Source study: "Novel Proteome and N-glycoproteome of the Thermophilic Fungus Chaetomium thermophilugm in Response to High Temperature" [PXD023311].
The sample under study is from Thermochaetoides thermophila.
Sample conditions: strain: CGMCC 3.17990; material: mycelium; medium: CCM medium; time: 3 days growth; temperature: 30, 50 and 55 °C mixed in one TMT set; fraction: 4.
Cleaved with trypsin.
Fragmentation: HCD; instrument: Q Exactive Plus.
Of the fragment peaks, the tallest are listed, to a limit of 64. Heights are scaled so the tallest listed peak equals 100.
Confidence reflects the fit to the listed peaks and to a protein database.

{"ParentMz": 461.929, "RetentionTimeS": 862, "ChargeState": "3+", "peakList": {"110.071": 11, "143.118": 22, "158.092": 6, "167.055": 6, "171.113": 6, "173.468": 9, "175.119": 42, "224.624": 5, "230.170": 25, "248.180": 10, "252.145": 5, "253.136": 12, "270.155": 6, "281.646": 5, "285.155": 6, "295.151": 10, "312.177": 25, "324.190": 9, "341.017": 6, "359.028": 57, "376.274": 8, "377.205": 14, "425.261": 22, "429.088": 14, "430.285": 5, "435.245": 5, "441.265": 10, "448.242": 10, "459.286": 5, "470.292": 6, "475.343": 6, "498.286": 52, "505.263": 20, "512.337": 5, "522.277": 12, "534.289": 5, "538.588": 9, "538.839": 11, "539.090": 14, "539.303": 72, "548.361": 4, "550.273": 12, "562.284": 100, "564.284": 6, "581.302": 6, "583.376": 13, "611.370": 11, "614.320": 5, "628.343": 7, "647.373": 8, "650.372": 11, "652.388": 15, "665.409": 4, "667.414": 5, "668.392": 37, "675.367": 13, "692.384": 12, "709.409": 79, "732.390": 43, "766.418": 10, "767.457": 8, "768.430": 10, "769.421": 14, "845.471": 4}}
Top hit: [TMT6plex]-M[Oxidation]AGGIGLNIHR
Estimated confidence: firm, 99%
Calculated mass: 1382.7655 Da | Intensity explained: 68% | Bonds covered: 10 of 10 | Source protein: Ribonucleoside-diphosphate reductase (CTHT_0007080, G0RYL1) | Organism: Chaetomium thermophilum | Neutral mass: 1382.765 Da | Order not shown by the fragments: none
Explained peaks: [(110.071, "imm(H)"), (143.118, "internal GI-CO"), (158.092, "y1-NH3"), (171.113, "internal GI"), (175.119, "y1"), (230.170, "whole tag"), (270.155, "y4++"), (285.155, "internal GLN"), (295.151, "y2-NH3"), (312.177, "y2"), (377.205, "b1"), (425.261, "y3"), (441.265, "b3-CH4SO"), (448.242, "b2"), (498.286, "b4-CH4SO"), (505.263, "b3"), (522.277, "y4-NH3"), (534.289, "a4"), (539.303, "y4"), (562.284, "b4"), (611.370, "b5-CH4SO"), (647.373, "a5"), (652.388, "y5"), (668.392, "b6-CH4SO"), (675.367, "b5"), (692.384, "y6-NH3"), (709.409, "y6"), (732.390, "b6"), (845.471, "b7")]